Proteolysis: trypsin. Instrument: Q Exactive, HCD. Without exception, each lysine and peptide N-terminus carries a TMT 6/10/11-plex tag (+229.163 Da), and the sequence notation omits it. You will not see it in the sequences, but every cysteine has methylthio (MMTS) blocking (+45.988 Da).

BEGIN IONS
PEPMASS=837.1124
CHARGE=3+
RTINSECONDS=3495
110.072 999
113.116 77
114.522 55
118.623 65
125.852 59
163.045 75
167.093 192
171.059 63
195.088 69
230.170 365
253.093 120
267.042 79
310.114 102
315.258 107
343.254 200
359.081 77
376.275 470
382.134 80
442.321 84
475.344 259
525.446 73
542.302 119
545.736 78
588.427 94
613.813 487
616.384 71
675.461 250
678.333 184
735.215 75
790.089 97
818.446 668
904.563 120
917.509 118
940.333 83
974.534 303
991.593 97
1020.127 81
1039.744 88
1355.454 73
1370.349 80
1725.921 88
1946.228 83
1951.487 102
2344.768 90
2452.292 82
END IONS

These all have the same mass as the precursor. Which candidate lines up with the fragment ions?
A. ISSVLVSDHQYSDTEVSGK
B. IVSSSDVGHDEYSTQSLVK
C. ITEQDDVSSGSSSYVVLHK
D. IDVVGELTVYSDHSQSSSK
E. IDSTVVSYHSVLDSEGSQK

Candidate B. The b and y ions that match come to 3 for A, 14 for B, 2 for C, 2 for D and 2 for E.

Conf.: almost certain
Assigned peaks:
* 110.07 = immonium H
* 167.09 = int GH-CO
* 195.09 = int GH
* 230.17 = intact tag
* 253.09 = int HD
* 310.11 = int GHD
* 315.26 = a1
* 343.25 = b1
* 376.28 = y1
* 382.13 = int HDE
* 442.32 = b2
* 475.34 = y2
* 588.43 = y3
* 613.81 = b10²⁺
* 616.38 = b4
* 675.46 = y4
* 678.33 = b11²⁺
* 818.45 = b6
* 904.56 = y6
* 917.51 = b7
* 974.53 = b8
* 991.59 = y7